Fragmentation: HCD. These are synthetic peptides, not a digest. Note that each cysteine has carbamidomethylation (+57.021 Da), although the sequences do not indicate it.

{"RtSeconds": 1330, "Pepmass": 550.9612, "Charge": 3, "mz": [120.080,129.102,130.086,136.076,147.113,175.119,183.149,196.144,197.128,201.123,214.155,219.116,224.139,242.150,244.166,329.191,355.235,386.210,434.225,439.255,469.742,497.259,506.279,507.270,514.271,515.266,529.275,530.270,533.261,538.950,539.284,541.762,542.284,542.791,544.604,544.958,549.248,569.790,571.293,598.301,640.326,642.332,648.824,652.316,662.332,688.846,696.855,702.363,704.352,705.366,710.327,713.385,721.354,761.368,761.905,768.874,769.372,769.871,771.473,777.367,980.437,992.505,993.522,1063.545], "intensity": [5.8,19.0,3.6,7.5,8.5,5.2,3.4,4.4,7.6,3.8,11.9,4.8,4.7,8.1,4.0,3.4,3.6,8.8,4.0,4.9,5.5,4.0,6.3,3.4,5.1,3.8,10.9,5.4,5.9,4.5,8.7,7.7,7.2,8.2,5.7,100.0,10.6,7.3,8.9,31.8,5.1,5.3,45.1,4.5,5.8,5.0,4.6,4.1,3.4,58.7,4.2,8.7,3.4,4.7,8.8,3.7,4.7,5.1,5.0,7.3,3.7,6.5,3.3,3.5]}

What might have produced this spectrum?
QLLTGPRDGAAGQGPGR, 0.99

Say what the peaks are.
544.958 is precursor-H2O+++ | 705.366 is y15++ | 648.824 is y14++ | 598.301 is y13++ | 214.155 is a2 | 571.293 is y6 | 386.210 is y4 | 761.905 is y16++ | 242.150 is b2 | 569.790 is y12++ | 992.505 is b10-NH3 | 642.332 is y7 | 175.119 is y1 | 514.271 is y5 | 439.255 is b4-NH3 | 224.139 is b2-H2O | 696.855 is y15-NH3++ | 355.235 is b3 | 1063.545 is b11-NH3 | 329.191 is y3